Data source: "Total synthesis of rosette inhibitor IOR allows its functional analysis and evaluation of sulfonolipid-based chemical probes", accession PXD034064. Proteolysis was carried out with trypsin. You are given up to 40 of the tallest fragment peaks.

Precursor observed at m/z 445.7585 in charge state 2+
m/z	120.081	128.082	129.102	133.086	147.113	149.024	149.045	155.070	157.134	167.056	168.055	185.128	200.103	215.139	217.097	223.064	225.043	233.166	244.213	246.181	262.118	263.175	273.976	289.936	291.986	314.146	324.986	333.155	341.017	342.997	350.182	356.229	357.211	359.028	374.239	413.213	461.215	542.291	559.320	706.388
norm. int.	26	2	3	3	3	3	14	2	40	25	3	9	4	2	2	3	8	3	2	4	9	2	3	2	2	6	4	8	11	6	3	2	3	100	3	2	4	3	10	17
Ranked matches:
* ALFNAQVK | 99%
Modified residues: none; Formula: C41H67N11O11; Error: +0.3 ppm; Share of listed intensity explained: 39%; Bonds covered: 5 of 7; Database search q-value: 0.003
Annotated peaks:
147.11 y1
246.18 y2
374.24 y3
559.32 y5
706.39 y6
185.13 b2
129.10 y1-H2O
356.23 y3-H2O
357.21 y3-NH3
542.29 y5-NH3
157.13 a2
314.15 int NAQ
333.16 int FNA
413.21 int NAQV
461.22 int FNAQ
120.08 immonium F